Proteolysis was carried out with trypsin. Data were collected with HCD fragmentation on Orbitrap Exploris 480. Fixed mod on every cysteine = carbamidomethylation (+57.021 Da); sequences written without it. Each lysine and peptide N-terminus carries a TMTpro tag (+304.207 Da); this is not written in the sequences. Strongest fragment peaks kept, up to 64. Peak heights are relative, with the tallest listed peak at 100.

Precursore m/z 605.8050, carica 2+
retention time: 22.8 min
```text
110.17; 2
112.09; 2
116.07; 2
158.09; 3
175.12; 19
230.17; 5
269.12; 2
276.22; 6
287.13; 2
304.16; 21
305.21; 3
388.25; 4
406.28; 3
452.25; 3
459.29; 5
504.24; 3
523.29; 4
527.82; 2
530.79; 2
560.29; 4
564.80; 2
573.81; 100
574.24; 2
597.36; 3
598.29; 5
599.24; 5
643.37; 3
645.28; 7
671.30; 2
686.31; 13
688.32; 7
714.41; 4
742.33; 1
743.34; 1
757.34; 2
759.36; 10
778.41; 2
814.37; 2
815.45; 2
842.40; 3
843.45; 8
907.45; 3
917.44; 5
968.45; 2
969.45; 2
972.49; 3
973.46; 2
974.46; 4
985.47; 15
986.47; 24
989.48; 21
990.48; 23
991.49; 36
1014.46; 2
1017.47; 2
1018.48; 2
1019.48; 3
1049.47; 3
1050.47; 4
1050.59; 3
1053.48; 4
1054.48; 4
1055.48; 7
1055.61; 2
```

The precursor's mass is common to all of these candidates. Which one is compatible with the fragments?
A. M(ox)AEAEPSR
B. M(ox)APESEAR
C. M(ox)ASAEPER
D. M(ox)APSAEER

Which one? D, M(ox)APSAEER. Series b and y, matched ions: 5 for A, 5 for B, 7 for C and 9 for D.

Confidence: 99%
Annotated peaks: 573.81 [prec-CH4SO++]; 304.16 [y2+]; 175.12 [y1+]; 759.36 [y7+]; 843.45 [b6-CH4SO+]; 688.32 [y6+]; 459.29 [b2-CH4SO+]; 523.29 [b2+]; 714.41 [b5-CH4SO+]; 972.49 [b7-CH4SO+]; 643.37 [b4-CH4SO+]; 504.24 [y4+]; 907.45 [b6+]; 305.21 [cleaved tag]; 452.25 [b1+]; 158.09 [y1-NH3+]; 1019.48 [b7-H2O+ M+1]; 671.30 [y6-NH3+]; 1018.48 [b7-H2O+]; 287.13 [y2-NH3+]; 778.41 [b5+]; 112.09 [R-NH3 immonium]; 574.24 [y5-NH3+]; 742.33 [y7-NH3+]